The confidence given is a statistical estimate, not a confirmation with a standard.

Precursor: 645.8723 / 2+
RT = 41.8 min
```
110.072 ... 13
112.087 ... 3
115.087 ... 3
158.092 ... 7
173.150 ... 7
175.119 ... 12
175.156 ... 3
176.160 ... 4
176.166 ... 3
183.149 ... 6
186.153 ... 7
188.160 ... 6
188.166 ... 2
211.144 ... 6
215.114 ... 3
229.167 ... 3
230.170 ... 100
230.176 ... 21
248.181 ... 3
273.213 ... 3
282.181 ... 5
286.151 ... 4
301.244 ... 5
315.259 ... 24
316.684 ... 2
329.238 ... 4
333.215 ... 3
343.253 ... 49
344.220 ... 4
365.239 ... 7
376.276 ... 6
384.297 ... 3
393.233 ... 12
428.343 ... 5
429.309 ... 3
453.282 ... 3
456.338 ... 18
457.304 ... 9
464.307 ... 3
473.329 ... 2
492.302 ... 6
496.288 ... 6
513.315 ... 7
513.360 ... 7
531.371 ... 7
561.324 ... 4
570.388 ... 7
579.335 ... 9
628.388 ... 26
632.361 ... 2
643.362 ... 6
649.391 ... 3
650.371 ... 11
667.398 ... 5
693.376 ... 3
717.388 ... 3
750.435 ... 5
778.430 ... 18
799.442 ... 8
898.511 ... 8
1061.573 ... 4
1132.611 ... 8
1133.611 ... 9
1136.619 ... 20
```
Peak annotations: 230.17 intact tag; 778.43 b5; 393.23 b1; 175.12 y1; 650.37 b4; 579.34 b3; 898.51 y9; 799.44 y8; 365.24 a1; 158.09 y1-NH3; 513.32 y5; 492.30 b2; 496.29 y5-NH3; 282.18 internal PLA; 750.44 a5; 561.32 b3-H2O; 286.15 y3-NH3; 112.09 imm(R-NH3); 464.31 a2; 215.11 y2-NH3; 632.36 b4-H2O
Peptide: [+229.1629]-YVSAQPLAGR
Conf.: very high, 99%
Mods: a TMT 6/10/11-plex tag on the N-terminus
Theoretical neutral mass: 1289.7295 Da
Matched intensity: 41%
Bond coverage: 6 of 9
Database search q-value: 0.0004
Neutral mass: 1289.730 Da

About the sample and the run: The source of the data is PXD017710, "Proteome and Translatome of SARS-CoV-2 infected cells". The biological material was derived from Homo sapiens. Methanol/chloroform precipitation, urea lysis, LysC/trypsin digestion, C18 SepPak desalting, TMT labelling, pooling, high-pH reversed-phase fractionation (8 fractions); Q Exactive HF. The proteins were cleaved with trypsin. Setup: Q Exactive HF, HCD.